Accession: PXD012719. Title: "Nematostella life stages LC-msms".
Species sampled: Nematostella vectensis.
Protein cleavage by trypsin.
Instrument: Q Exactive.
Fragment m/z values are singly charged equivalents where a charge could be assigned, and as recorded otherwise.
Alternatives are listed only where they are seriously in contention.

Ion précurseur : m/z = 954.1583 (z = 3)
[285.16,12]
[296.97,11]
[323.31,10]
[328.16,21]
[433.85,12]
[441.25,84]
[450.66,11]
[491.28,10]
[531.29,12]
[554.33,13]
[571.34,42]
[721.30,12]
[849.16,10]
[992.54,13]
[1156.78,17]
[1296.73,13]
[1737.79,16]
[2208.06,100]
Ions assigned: y5+ 571.34, y18+ 2208.06, b3+ 328.16, b4+ 441.25, b5+ 554.33, int GNL 285.16
Match: (carb)-IGNLLVPNDNYC(cam)KLEDFIQPVLDK - about even